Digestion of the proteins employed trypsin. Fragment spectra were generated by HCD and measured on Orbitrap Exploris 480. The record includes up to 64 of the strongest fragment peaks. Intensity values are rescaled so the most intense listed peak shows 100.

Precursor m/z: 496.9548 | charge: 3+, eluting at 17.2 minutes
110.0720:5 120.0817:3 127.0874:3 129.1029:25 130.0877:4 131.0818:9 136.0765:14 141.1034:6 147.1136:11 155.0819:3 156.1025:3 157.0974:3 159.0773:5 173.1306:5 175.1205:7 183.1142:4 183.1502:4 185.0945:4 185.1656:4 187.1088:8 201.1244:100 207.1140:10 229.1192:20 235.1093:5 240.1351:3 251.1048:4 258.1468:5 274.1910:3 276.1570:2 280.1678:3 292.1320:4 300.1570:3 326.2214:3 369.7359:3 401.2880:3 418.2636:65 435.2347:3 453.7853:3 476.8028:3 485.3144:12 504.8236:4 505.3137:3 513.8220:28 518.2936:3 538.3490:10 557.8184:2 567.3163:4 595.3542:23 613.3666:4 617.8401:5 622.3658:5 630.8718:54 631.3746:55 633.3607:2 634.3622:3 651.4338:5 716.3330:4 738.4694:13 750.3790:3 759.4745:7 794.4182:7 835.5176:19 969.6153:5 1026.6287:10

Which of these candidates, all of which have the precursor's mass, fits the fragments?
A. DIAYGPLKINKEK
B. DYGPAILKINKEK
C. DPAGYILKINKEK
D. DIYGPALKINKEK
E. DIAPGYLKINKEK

Option A.

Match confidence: 99%
Interpreted peaks: 201.1244: a2 | 631.3746: y5 | 630.8718: y11++ | 513.8220: y9++ | 129.1029: y1-H2O | 595.3542: y10++ | 229.1192: b2 | 136.0765: Y immonium | 485.3144: y8++ | 147.1136: y1 | 207.1140: internal-AY-CO | 1026.6287: y9 | 759.4745: y6 | 622.3658: y11-NH3++ | 258.1468: y2-H2O | 235.1093: internal-AY | 969.6153: y8 | 130.0877: y1-NH3 | 613.3666: y5-H2O | 292.1320: internal-AYG | 505.3137: y9-NH3++ | 300.1570: b3 | 155.0819: internal-GP | 518.2936: y4 | 127.0874: internal-GP-CO | 476.8028: y8-NH3++ | 276.1570: y2